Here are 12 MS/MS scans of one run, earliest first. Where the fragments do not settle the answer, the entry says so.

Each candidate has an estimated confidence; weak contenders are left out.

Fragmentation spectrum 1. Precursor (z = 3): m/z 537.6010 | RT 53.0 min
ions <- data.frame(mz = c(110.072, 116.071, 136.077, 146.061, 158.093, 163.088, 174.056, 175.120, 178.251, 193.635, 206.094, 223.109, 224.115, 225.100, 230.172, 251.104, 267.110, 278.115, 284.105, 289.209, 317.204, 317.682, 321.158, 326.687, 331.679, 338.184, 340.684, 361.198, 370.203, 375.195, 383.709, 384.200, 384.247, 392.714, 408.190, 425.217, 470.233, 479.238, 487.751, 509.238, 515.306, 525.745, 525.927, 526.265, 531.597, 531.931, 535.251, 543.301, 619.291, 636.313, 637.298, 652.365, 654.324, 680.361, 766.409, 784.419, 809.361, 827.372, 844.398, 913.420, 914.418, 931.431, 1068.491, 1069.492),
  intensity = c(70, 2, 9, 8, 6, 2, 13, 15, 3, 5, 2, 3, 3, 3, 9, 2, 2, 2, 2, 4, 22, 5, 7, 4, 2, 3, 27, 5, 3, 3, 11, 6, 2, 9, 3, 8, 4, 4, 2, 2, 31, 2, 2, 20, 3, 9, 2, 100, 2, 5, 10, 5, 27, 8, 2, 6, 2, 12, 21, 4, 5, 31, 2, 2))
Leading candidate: (+229.16)-SPEHSW(+3.99)QTSYR
How sure: strong
Modified residues: a TMT 6/10/11-plex tag on the N-terminus and oxidation to kynurenine on W6
Explained intensity: 81%
Species: Desulfitobacterium hafniense
Peak assignments:
| m/z | ion |
|---|---|
| 110.072 | imm(H) |
| 136.077 | imm(Y) |
| 158.093 | y1-NH3 |
| 175.120 | y1 |
| 223.109 | internal SY-CO |
| 225.100 | internal HS |
| 230.172 | intact tag |
| 251.104 | internal SY |
| 267.110 | internal EH |
| 278.115 | internal SW(+3.99) |
| 289.209 | a1 |
| 317.204 | b1 |
| 321.158 | y2-NH3 |
| 331.679 | b4-H2O^2 |
| 338.184 | y2 |
| 340.684 | b4^2 |
| 375.195 | b5-H2O^2 |
| 384.200 | b5^2 |
| 408.190 | y3-NH3 |
| 425.217 | y3 |
| 470.233 | b6-H2O^2 |
| 479.238 | b6^2 |
| 509.238 | y4-NH3 |
| 515.306 | a3 |
| 525.745 | y8-H2O^2 |
| 526.265 | y4 |
| 531.597 | parent-H2O^3 |
| 543.301 | b3 |
| 636.313 | y5-H2O |
| 652.365 | a4 |
| 654.324 | y5 |
| 680.361 | b4 |
| 827.372 | y6-NH3 |
| 844.398 | y6 |
| 913.420 | y7-H2O |
| 914.418 | y7-H2O iso1 |
| 931.431 | y7 |
| 1068.491 | y8 |
| 1069.492 | y8 iso1 |

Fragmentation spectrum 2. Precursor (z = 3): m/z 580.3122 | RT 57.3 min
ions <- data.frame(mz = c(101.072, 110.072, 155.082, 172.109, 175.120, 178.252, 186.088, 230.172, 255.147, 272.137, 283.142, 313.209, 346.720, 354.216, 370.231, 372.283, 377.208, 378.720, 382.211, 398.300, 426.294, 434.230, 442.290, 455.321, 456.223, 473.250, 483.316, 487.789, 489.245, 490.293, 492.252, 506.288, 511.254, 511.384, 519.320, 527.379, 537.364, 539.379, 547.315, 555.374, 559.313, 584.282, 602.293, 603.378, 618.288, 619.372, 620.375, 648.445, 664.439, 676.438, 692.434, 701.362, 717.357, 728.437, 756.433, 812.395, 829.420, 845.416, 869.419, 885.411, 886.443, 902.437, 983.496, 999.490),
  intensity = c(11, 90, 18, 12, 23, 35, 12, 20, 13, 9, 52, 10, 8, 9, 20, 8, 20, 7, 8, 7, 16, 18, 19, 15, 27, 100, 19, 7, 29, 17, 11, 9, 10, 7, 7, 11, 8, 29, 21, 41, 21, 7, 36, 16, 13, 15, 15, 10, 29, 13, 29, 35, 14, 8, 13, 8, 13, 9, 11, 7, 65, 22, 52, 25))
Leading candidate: (+229.16)-M(+31.99)IIHPGQVEPSNR
How sure: strong
Modified residues: a TMT 6/10/11-plex tag on the N-terminus and dioxidation on M1
Explained intensity: 52%
Species: Desulfitobacterium hafniense
Peak assignments:
| m/z | ion |
|---|---|
| 101.072 | imm(Q) |
| 110.072 | imm(H) |
| 155.082 | internal PG |
| 175.120 | y1 |
| 186.088 | internal GQ |
| 230.172 | intact tag |
| 272.137 | y2-NH3 |
| 283.142 | internal PGQ |
| 378.720 | b4^2 |
| 382.211 | internal PGQV |
| 456.223 | y4-NH3 |
| 473.250 | y4 |
| 492.252 | y9^2 |
| 506.288 | b2 |
| 511.254 | internal PGQVE |
| 584.282 | y5-H2O |
| 602.293 | y5 |
| 619.372 | b3 |
| 701.362 | y6 |
| 728.437 | a4 |
| 756.433 | b4 |
| 812.395 | y7-NH3 |
| 829.420 | y7 |
| 869.419 | y8-NH3 |
| 886.443 | y8 |
| 983.496 | y9 |

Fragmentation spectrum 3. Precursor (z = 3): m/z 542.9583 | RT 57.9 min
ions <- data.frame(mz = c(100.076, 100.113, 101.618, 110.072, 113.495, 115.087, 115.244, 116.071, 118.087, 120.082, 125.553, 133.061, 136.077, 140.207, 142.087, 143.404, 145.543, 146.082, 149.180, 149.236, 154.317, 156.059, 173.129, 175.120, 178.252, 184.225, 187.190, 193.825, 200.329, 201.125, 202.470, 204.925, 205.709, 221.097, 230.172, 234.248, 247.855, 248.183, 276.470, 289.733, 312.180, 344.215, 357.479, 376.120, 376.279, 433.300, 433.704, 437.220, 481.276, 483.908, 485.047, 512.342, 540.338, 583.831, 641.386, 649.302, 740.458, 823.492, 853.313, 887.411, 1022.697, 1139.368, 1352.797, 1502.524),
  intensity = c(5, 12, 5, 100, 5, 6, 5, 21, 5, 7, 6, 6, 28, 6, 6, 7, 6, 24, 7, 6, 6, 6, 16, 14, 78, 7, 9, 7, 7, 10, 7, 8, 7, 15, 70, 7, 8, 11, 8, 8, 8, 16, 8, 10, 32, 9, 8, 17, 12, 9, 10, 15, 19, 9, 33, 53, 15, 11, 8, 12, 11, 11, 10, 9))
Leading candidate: (+229.16)-GGPVTVTHPDM(+31.99)VR
How sure: strong
Modified residues: a TMT 6/10/11-plex tag on the N-terminus and dioxidation on M11
Explained intensity: 41%
Species: Desulfitobacterium hafniense
Peak assignments:
| m/z | ion |
|---|---|
| 110.072 | imm(H) |
| 175.120 | y1 |
| 230.172 | intact tag |
| 344.215 | b2 |
| 376.120 | internal PDM(+31.99) |
| 437.220 | y3 |
| 512.342 | a4 |
| 540.338 | b4 |
| 641.386 | b5 |
| 649.302 | y5 |
| 740.458 | b6 |
| 823.492 | b7-H2O |
| 887.411 | y7 |

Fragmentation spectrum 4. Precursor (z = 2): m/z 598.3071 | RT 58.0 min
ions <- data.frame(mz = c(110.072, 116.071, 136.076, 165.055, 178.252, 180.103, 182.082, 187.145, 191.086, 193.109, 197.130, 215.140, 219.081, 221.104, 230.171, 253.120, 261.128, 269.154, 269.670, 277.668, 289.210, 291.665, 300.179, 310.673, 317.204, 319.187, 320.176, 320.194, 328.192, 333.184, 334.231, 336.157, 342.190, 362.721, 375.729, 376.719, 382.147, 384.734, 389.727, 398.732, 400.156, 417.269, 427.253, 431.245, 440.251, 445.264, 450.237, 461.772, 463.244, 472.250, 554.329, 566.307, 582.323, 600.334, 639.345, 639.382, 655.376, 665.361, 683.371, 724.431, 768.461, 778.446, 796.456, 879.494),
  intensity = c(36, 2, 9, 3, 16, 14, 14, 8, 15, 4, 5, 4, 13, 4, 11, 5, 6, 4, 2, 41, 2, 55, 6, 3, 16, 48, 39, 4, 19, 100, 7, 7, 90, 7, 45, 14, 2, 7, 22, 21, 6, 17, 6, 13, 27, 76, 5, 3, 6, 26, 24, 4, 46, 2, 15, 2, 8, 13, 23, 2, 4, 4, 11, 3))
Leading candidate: (+229.16)-SQHTLM(+15.99)AY
How sure: very strong
Modified residues: a TMT 6/10/11-plex tag on the N-terminus and oxidation on M6
Explained intensity: 62%
Species: Desulfitobacterium hafniense
Peak assignments:
| m/z | ion |
|---|---|
| 110.072 | imm(H) |
| 136.076 | imm(Y) |
| 182.082 | y1 |
| 187.145 | internal TL-CO |
| 191.086 | internal M(+15.99)A-CO |
| 197.130 | internal TL-H2O |
| 215.140 | internal TL |
| 219.081 | internal M(+15.99)A |
| 230.171 | intact tag |
| 253.120 | y2 |
| 261.128 | internal LM(+15.99) |
| 289.210 | a1 |
| 317.204 | b1 |
| 333.184 | b4-H2O^2 |
| 336.157 | y3-CH4SO |
| 342.190 | b4^2 |
| 382.147 | y3-H2O |
| 389.727 | b5-H2O^2 |
| 398.732 | b5^2 |
| 400.156 | y3 |
| 417.269 | a2 |
| 427.253 | b2-H2O |
| 445.264 | b2 |
| 463.244 | b6-H2O^2 |
| 472.250 | b6^2 |
| 554.329 | a3 |
| 566.307 | parent-CH4SO^2 |
| 582.323 | b3 |
| 655.376 | a4 |
| 665.361 | b4-H2O |
| 683.371 | b4 |
| 768.461 | a5 |
| 778.446 | b5-H2O |
| 796.456 | b5 |
| 879.494 | b6-CH4SO |

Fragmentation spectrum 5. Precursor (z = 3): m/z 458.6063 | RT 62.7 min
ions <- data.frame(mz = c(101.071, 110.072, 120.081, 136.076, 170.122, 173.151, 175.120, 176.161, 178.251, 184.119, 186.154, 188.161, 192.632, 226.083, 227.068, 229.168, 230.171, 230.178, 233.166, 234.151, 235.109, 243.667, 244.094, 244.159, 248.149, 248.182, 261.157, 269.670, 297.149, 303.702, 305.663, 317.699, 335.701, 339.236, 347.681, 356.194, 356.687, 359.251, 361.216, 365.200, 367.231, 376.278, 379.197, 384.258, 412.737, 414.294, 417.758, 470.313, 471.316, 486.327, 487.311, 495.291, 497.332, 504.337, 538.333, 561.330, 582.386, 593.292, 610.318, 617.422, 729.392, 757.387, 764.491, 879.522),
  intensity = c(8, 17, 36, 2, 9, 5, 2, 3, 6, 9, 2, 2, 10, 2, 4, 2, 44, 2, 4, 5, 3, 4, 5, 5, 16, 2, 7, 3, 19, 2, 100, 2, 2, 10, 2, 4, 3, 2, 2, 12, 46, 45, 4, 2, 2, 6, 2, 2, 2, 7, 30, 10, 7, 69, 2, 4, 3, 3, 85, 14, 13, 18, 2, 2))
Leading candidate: (+229.16)-HQDFIQK(+229.16)
How sure: very strong
Modified residues: a TMT 6/10/11-plex tag on the N-terminus and a TMT 6/10/11-plex tag on K7
Explained intensity: 82%
Species: Desulfitobacterium hafniense
Peak assignments:
| m/z | ion |
|---|---|
| 101.071 | imm(Q) |
| 110.072 | imm(H) |
| 120.081 | imm(F) |
| 184.119 | b1^2 |
| 230.171 | intact tag |
| 244.094 | internal QD |
| 244.159 | y2-NH3^2 |
| 248.149 | b2^2 |
| 297.149 | b3-NH3^2 |
| 305.663 | b3^2 |
| 339.236 | a1 |
| 359.251 | y1-NH3 |
| 367.231 | b1 |
| 376.278 | y1 |
| 379.197 | b4^2 |
| 486.327 | y2-H2O |
| 487.311 | y2-NH3 |
| 495.291 | b2 |
| 504.337 | y2 |
| 593.292 | b3-NH3 |
| 610.318 | b3 |
| 617.422 | y3 |
| 729.392 | a4 |
| 757.387 | b4 |
| 764.491 | y4 |
| 879.522 | y5 |

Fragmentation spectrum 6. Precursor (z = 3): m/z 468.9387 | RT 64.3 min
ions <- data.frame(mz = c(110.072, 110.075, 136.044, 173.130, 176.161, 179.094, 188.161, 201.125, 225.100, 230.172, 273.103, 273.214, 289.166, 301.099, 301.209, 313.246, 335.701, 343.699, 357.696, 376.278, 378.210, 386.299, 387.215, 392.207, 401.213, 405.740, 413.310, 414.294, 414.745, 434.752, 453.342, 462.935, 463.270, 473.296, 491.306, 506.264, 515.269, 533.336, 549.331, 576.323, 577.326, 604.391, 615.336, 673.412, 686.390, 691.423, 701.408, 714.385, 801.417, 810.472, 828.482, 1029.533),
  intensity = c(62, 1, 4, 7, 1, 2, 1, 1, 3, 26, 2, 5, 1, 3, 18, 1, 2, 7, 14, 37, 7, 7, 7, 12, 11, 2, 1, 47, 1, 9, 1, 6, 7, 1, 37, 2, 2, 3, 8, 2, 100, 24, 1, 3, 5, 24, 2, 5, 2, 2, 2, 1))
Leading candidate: (+229.16)-ALM(+31.99)HSLDK(+229.16)
How sure: strong
Modified residues: a TMT 6/10/11-plex tag on the N-terminus, dioxidation on M3 and a TMT 6/10/11-plex tag on K8
Explained intensity: 90%
Species: Desulfitobacterium hafniense
Peak assignments:
| m/z | ion |
|---|---|
| 110.072 | imm(H) |
| 173.130 | internal SL-CO |
| 201.125 | internal SL |
| 225.100 | internal HS |
| 230.172 | intact tag |
| 273.103 | internal M(+31.99)H-CO |
| 273.214 | a1 |
| 301.099 | internal M(+31.99)H |
| 301.209 | b1 |
| 357.696 | b4^2 |
| 376.278 | y1 |
| 386.299 | a2 |
| 392.207 | b5-H2O^2 |
| 401.213 | b5^2 |
| 405.740 | y5-H2O^2 |
| 414.294 | b2 |
| 414.745 | y5^2 |
| 462.935 | parent-H2O^3 |
| 463.270 | parent-H2O^3 iso1 |
| 473.296 | y2-H2O |
| 491.306 | y2 |
| 506.264 | b7-H2O^2 |
| 515.269 | b7^2 |
| 549.331 | a3 |
| 577.326 | b3 |
| 604.391 | y3 |
| 673.412 | y4-H2O |
| 686.390 | a4 |
| 691.423 | y4 |
| 714.385 | b4 |
| 801.417 | b5 |
| 810.472 | y5-H2O |
| 828.482 | y5 |
| 1029.533 | b7 |

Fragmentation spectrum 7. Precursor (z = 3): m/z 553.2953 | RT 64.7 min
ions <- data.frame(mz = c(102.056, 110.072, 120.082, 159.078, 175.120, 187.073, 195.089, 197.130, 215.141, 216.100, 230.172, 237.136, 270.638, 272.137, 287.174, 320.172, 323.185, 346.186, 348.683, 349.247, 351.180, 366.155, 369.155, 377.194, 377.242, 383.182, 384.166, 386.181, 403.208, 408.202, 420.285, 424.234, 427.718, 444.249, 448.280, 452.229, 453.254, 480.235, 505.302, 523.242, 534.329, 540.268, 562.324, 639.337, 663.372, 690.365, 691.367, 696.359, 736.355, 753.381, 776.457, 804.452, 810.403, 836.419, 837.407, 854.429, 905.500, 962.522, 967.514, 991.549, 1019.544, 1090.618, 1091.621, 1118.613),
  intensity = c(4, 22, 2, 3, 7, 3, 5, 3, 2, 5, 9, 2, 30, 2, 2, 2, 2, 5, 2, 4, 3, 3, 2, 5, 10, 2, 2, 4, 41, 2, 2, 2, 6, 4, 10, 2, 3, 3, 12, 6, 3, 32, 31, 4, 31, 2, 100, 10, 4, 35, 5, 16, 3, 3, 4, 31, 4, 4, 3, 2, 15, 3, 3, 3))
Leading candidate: (+229.16)-FAGGEITGGVHGGNR
How sure: very strong
Modified residues: a TMT 6/10/11-plex tag on the N-terminus
Explained intensity: 95%
Species: Desulfitobacterium hafniense
Peak assignments:
| m/z | ion |
|---|---|
| 102.056 | imm(E) |
| 110.072 | imm(H) |
| 120.082 | imm(F) |
| 159.078 | internal TG |
| 175.120 | y1 |
| 187.073 | internal GE |
| 195.089 | internal HG |
| 197.130 | internal IT-H2O |
| 215.141 | internal IT |
| 216.100 | internal TGG |
| 230.172 | intact tag |
| 237.136 | internal VH |
| 270.638 | y5^2 |
| 272.137 | y2-NH3 |
| 320.172 | y6^2 |
| 346.186 | y3 |
| 348.683 | y7^2 |
| 349.247 | a1 |
| 351.180 | internal GGVH |
| 366.155 | internal HGGN |
| 377.194 | y8^2 |
| 377.242 | b1 |
| 386.181 | y4-NH3 |
| 403.208 | y4 |
| 420.285 | a2 |
| 427.718 | y9^2 |
| 448.280 | b2 |
| 505.302 | b3 |
| 523.242 | y5-NH3 |
| 534.329 | a4 |
| 540.268 | y5 |
| 562.324 | b4 |
| 639.337 | y6 |
| 663.372 | a5 |
| 691.367 | b5 |
| 696.359 | y7 |
| 736.355 | y8-NH3 |
| 753.381 | y8 |
| 776.457 | a6 |
| 804.452 | b6 |
| 836.419 | y9-H2O |
| 837.407 | y9-NH3 |
| 854.429 | y9 |
| 905.500 | b7 |
| 962.522 | b8 |
| 967.514 | y10 |
| 991.549 | a9 |
| 1019.544 | b9 |
| 1090.618 | a10 |
| 1091.621 | a10 iso1 |
| 1118.613 | b10 |

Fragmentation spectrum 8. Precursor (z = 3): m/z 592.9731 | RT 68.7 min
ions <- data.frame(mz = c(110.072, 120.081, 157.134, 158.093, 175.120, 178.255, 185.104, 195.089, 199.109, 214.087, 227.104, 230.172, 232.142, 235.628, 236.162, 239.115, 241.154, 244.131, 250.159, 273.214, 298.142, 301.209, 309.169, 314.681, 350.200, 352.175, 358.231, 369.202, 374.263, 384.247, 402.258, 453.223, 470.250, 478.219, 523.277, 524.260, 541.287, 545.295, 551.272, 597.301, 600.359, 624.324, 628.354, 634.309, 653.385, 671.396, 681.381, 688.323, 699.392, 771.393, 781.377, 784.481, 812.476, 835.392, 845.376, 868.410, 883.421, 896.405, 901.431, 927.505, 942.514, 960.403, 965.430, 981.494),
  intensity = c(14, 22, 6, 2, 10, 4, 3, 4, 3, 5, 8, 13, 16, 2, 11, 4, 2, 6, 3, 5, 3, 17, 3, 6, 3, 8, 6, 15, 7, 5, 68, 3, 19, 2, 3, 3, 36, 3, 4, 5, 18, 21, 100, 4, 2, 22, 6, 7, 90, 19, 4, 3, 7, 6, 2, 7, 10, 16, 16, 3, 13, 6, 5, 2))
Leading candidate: (+229.16)-ATPEAINFM(+31.99)ATHGR
How sure: strong
Modified residues: a TMT 6/10/11-plex tag on the N-terminus and dioxidation on M9
Explained intensity: 73%
Species: Desulfitobacterium hafniense
Peak assignments:
| m/z | ion |
|---|---|
| 110.072 | imm(H) |
| 120.081 | imm(F) |
| 158.093 | y1-NH3 |
| 175.120 | y1 |
| 185.104 | y3^2 |
| 195.089 | internal HG |
| 199.109 | internal TP |
| 227.104 | internal PE |
| 230.172 | intact tag |
| 232.142 | y2 |
| 235.628 | y4^2 |
| 239.115 | internal TH |
| 273.214 | a1 |
| 298.142 | internal PEA |
| 301.209 | b1 |
| 352.175 | y3-NH3 |
| 369.202 | y3 |
| 374.263 | a2 |
| 384.247 | b2-H2O |
| 402.258 | b2 |
| 453.223 | y4-NH3 |
| 470.250 | y4 |
| 523.277 | y5-H2O |
| 524.260 | y5-NH3 |
| 541.287 | y5 |
| 600.359 | a4 |
| 628.354 | b4 |
| 671.396 | a5 |
| 681.381 | b5-H2O |
| 688.323 | y12^2 |
| 699.392 | b5 |
| 784.481 | a6 |
| 812.476 | b6 |
| 965.430 | y8 |

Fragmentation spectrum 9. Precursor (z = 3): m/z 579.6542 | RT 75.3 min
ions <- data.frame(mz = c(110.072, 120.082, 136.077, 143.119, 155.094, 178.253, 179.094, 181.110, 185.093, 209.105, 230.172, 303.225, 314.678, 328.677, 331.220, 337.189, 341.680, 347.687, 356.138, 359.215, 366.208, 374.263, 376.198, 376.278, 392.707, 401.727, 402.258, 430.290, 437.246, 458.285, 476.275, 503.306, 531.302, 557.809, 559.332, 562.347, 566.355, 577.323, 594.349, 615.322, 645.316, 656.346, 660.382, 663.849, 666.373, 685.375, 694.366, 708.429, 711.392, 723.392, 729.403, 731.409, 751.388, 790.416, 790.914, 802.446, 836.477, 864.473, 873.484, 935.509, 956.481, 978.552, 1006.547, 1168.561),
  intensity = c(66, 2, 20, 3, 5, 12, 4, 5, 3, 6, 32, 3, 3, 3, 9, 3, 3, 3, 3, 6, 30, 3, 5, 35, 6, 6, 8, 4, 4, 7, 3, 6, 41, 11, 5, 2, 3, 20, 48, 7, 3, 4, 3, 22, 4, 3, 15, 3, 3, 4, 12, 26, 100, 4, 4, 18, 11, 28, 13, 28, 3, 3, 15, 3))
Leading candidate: (+229.16)-TAEYGIAAHW(+31.99)K(+229.16)
How sure: strong
Modified residues: a TMT 6/10/11-plex tag on the N-terminus, dioxidation on W10 and a TMT 6/10/11-plex tag on K11
Explained intensity: 78%
Species: Desulfitobacterium hafniense
Peak assignments:
| m/z | ion |
|---|---|
| 110.072 | imm(H) |
| 136.077 | imm(Y) |
| 181.110 | internal AH-CO |
| 209.105 | internal AH |
| 230.172 | intact tag |
| 303.225 | a1 |
| 331.220 | b1 |
| 356.138 | internal HW(+31.99) |
| 366.208 | y3^2 |
| 374.263 | a2 |
| 376.278 | y1 |
| 401.727 | y4^2 |
| 402.258 | b2 |
| 437.246 | y5^2 |
| 503.306 | a3 |
| 531.302 | b3 |
| 577.323 | y2-NH3 |
| 594.349 | y2 |
| 666.373 | a4 |
| 694.366 | b4 |
| 723.392 | a5 |
| 731.409 | y3 |
| 751.388 | b5 |
| 802.446 | y4 |
| 836.477 | a6 |
| 864.473 | b6 |
| 873.484 | y5 |
| 935.509 | b7 |
| 978.552 | a8 |
| 1006.547 | b8 |

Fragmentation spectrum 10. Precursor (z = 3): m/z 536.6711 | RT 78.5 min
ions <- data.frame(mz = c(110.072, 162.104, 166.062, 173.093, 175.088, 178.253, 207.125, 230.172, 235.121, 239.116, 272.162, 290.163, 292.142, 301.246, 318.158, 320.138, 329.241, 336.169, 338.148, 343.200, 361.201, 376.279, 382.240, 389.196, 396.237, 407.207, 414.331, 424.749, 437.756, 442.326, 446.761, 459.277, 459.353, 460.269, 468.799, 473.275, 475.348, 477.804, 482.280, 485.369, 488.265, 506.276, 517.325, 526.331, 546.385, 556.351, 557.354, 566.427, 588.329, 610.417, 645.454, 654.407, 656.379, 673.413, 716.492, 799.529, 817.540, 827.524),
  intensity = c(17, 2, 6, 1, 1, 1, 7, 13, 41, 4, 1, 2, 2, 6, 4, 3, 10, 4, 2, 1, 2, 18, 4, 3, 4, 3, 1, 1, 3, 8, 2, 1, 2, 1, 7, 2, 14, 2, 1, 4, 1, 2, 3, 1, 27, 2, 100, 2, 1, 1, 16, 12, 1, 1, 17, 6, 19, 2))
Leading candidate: (+229.16)-VLDPHTAVAVK(+229.16)
How sure: very strong
Modified residues: a TMT 6/10/11-plex tag on the N-terminus and a TMT 6/10/11-plex tag on K11
Explained intensity: 89%
Species: Desulfitobacterium hafniense
Peak assignments:
| m/z | ion |
|---|---|
| 110.072 | imm(H) |
| 173.093 | internal TA |
| 207.125 | internal PH-CO |
| 230.172 | intact tag |
| 235.121 | internal PH |
| 239.116 | internal HT |
| 272.162 | internal TAV |
| 301.246 | a1 |
| 318.158 | internal PHT-H2O |
| 329.241 | b1 |
| 336.169 | internal PHT |
| 343.200 | internal TAVA |
| 376.279 | y1 |
| 396.237 | b5^2 |
| 407.207 | internal PHTA |
| 414.331 | a2 |
| 437.756 | b6-H2O^2 |
| 442.326 | b2 |
| 446.761 | b6^2 |
| 468.799 | y7-H2O^2 |
| 473.275 | b7-H2O^2 |
| 475.348 | y2 |
| 477.804 | y7^2 |
| 482.280 | b7^2 |
| 506.276 | internal PHTAV |
| 517.325 | y8-H2O^2 |
| 526.331 | y8^2 |
| 546.385 | y3 |
| 557.354 | b3 |
| 645.454 | y4 |
| 654.407 | b4 |
| 716.492 | y5 |
| 799.529 | y6-H2O |
| 817.540 | y6 |

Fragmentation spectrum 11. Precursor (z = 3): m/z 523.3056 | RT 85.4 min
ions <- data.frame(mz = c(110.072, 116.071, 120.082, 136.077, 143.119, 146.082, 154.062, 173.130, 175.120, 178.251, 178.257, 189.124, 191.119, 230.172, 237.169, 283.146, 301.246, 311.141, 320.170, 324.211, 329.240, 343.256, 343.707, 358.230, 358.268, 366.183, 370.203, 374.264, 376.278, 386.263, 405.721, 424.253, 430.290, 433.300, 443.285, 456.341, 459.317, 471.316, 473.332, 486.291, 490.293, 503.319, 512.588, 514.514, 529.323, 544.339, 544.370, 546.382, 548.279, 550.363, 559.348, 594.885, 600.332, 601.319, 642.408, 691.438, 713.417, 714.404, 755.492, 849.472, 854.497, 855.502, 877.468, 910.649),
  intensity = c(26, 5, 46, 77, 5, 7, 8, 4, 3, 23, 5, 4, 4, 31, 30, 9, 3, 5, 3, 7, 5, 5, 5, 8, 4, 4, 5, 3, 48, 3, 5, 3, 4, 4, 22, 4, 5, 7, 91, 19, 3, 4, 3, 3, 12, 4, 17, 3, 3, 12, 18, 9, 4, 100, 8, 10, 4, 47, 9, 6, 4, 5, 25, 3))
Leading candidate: (+229.16)-GAQN(+0.98)IYFAPK(+229.16)
How sure: very strong
Modified residues: a TMT 6/10/11-plex tag on the N-terminus, deamidation on N4 and a TMT 6/10/11-plex tag on K10
Explained intensity: 66%
Species: Desulfitobacterium hafniense
Peak assignments:
| m/z | ion |
|---|---|
| 120.082 | imm(F) |
| 136.077 | imm(Y) |
| 230.172 | intact tag |
| 237.169 | y2^2 |
| 283.146 | internal YF-CO |
| 311.141 | internal YF |
| 358.230 | b2 |
| 358.268 | y1-H2O |
| 376.278 | y1 |
| 473.332 | y2 |
| 486.291 | b3 |
| 544.370 | y3 |
| 601.319 | b4 |
| 691.438 | y4 |
| 714.404 | b5 |
| 849.472 | a6 |
| 854.497 | y5 |
| 877.468 | b6 |

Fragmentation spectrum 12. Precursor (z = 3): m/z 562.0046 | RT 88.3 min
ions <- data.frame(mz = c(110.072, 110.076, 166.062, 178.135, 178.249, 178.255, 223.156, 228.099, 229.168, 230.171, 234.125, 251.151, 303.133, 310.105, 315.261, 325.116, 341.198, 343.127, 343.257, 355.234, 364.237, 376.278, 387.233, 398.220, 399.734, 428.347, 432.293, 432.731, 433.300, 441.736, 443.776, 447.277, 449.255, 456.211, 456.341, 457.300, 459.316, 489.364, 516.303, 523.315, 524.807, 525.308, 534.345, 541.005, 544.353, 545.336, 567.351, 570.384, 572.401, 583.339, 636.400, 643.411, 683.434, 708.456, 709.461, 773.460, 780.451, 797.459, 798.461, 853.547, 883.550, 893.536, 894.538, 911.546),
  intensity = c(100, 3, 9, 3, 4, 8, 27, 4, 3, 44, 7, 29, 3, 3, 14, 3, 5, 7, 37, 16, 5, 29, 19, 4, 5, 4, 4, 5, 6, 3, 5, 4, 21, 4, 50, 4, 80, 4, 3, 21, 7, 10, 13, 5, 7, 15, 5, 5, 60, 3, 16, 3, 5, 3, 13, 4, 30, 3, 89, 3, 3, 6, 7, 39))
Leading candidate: (+229.16)-ILP(+15.99)NDIHIM(+15.99)K(+229.16)
How sure: moderate
Peak assignments:
| m/z | ion |
|---|---|
| 110.072 | imm(H) |
| 223.156 | internal IH-CO |
| 228.099 | internal P(+15.99)N |
| 230.171 | intact tag |
| 251.151 | internal IH |
| 315.261 | a1 |
| 343.127 | internal P(+15.99)ND |
| 343.257 | b1 |
| 355.234 | y4-CH4SO^2 |
| 364.237 | internal IHI |
| 376.278 | y1 |
| 387.233 | y4^2 |
| 428.347 | a2 |
| 443.776 | y5^2 |
| 456.211 | internal LP(+15.99)ND |
| 456.341 | b2 |
| 459.316 | y2-CH4SO |
| 523.315 | y2 |
| 524.807 | b7^2 |
| 572.401 | y3-CH4SO |
| 636.400 | y3 |
| 683.434 | b4 |
| 709.461 | y4-CH4SO |
| 773.460 | y4 |
| 780.451 | b5-H2O |
| 798.461 | b5 |
| 883.550 | a6 |
| 893.536 | b6-H2O |
| 894.538 | b6-H2O iso1 |
| 911.546 | b6 |

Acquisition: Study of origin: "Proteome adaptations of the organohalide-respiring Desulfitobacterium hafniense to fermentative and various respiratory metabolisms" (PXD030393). The analysed material came from Desulfitobacterium hafniense DCB-2. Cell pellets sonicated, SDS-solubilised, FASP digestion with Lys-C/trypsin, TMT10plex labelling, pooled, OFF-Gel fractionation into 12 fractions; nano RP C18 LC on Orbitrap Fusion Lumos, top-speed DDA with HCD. The sample: strain: DCB-2; material: cells; extract: OFF-Gel peptide fraction; fraction: 09. Proteolysis was carried out with trypsin. The spectra come from Orbitrap Fusion Lumos, and fragmentation was by HCD.